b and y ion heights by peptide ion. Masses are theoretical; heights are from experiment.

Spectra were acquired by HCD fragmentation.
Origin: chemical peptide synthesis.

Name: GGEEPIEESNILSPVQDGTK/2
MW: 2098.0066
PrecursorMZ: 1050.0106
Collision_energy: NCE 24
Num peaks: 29
115.050 2 b2
147.113 4 y1
244.093 8 b3
248.160 2 y2
305.182 14 y3
373.135 11 b4
420.209 11 y4
470.188 4 b5
548.267 15 y5
583.272 19 b6
647.336 2 y6
712.315 19 b7
744.389 77 y7
831.421 78 y8
841.357 18 b8
863.947 100 y16^2+
944.505 60 y9
1042.432 6 b10
1057.589 17 y10
1155.516 22 b11
1171.632 13 y11
1258.664 29 y12
1268.600 22 b12
1355.633 18 b13
1387.706 25 y13
1516.749 23 y14
1551.754 4 b15
1629.833 5 y15
1726.886 11 y16

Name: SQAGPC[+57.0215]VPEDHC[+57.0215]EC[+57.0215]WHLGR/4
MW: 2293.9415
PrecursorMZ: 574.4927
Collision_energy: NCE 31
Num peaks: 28
175.119 2 y1
216.098 40 b2
232.140 8 y2
241.645 1 y4^2+
287.135 8 b3
344.156 2 b4
345.224 7 y3
418.847 1 y9^3+
441.209 1 b5
482.283 7 y4
532.554 15 y12^3+
559.237 3 y8^2+
565.577 2 y13^3+
601.240 1 b6
627.766 12 y9^2+
651.271 21 y15^3+
668.363 3 y5
670.279 3 y16^3+
685.280 10 y10^2+
749.801 5 y11^2+
798.328 100 y12^2+
828.393 4 y6
847.862 16 y13^2+
927.877 9 y14^2+
957.436 6 y7
976.403 2 y15^2+
1117.467 5 y8
1254.526 2 y9

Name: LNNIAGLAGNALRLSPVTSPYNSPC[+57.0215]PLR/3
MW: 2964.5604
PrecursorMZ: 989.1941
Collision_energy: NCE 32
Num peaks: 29
175.119 23 y1
228.134 75 b2
288.203 4 y2
342.177 88 b3
385.256 4 y3
455.261 13 b4
526.298 8 b5
552.269 5 y9^2+
583.320 4 b6
642.339 12 y5
696.404 5 b7
696.410 5 b14^2+
729.371 6 y6
744.369 4 y13^2+
767.441 4 b8
843.414 9 y7
922.478 6 y16^2+
979.020 4 y17^2+
1100.071 35 y20^2+
1103.530 23 y9
1135.589 42 y21^2+
1190.562 12 y10
1192.131 9 y22^2+
1220.642 66 y23^2+
1256.161 100 y24^2+
1291.610 10 y11
1312.703 15 y25^2+
1369.724 7 y26^2+
1487.731 17 y13

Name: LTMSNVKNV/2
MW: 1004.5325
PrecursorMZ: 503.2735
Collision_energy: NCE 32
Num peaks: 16
118.086 13 y1
215.139 100 b2
232.129 28 y2
346.180 1 b3
360.224 96 y3
396.208 6 y7^2+
444.734 2 b8^2+
446.731 3 y8^2+
459.293 23 y4
547.254 4 b5
573.336 22 y5
646.323 10 b6
660.367 82 y6
791.408 79 y7
888.461 7 b8
892.456 47 y8

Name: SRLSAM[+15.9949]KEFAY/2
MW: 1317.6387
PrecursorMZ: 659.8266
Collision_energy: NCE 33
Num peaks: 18
182.081 48 y1
244.140 13 b2
253.118 37 y2
331.668 4 b6^2+
357.224 12 b3
395.716 7 b7^2+
400.187 10 y3
444.257 19 b4
460.237 82 b8^2+
515.294 49 b5
533.771 66 b9^2+
569.290 41 b10^2+
657.324 9 y5
662.329 100 b6
790.424 30 b7
919.467 44 b8
1066.535 8 b9
1137.572 4 b10

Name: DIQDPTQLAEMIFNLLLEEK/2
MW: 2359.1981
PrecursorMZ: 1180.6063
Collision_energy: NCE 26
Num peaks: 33
147.113 9 y1
229.118 33 b2
276.155 39 y2
357.177 38 b3
405.198 63 y3
472.204 67 b4
518.282 85 y4
569.257 8 b5
631.366 54 y5
670.304 16 b6
744.450 22 y6
798.363 39 b7
845.958 4 y14^2+
858.493 50 y7
911.447 97 b8
945.008 100 y16^2+
982.484 39 b9
1002.522 22 y17^2+
1005.562 98 y8
1066.551 24 y18^2+
1111.527 26 b10
1118.646 53 y9
1242.567 25 b11
1249.686 59 y10
1355.651 18 b12
1378.729 56 y11
1449.766 91 y12
1502.720 5 b13
1562.850 35 y13
1690.908 8 y14
1729.847 3 b15
1791.956 2 y15
1889.009 10 y16

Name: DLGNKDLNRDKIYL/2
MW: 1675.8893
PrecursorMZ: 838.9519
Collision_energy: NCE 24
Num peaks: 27
229.118 2 b2
286.140 1 b3
295.165 5 y2
400.183 2 b4
408.249 2 y3
528.278 3 b5
536.344 8 y4
571.283 1 b10^2+
635.331 32 b11^2+
639.364 3 y10^2+
643.305 8 b6
651.371 2 y5
691.873 100 b12^2+
696.386 4 y11^2+
724.896 16 y12^2+
756.389 1 b7
773.405 87 b13^2+
781.438 48 y13^2+
807.472 1 y6
921.515 3 y7
1026.533 2 b9
1034.599 9 y8
1141.560 8 b10
1149.626 9 y9
1269.655 5 b11
1277.721 3 y10
1382.739 2 b12

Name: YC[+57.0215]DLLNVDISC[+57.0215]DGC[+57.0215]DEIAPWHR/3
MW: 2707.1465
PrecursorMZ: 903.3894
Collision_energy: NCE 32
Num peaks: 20
175.119 27 y1
312.178 16 y2
324.101 22 b2
439.128 60 b3
498.257 5 y3
552.212 13 b4
595.310 100 y4
666.347 59 y5
779.431 15 y6
801.825 7 y13^2+
878.408 4 b7
908.474 18 y7
915.880 16 y15^2+
1023.501 10 y8
1078.978 5 y18^2+
1183.531 4 y9
1193.551 6 b10
1240.553 22 y10
1355.580 7 y11
1602.642 14 y13

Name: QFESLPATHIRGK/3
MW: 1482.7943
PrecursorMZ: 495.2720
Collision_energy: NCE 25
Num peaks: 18
147.113 1 y1
276.134 4 b2
305.693 4 y5^2+
356.217 3 y6^2+
360.235 1 y3
391.735 3 y7^2+
405.177 1 b3
440.262 100 y8^2+
473.319 4 y4
496.804 23 y9^2+
540.320 57 y10^2+
604.841 48 y11^2+
610.378 4 y5
669.352 1 b12^2+
678.375 9 y12^2+
711.426 4 y6
782.463 2 y7
879.516 6 y8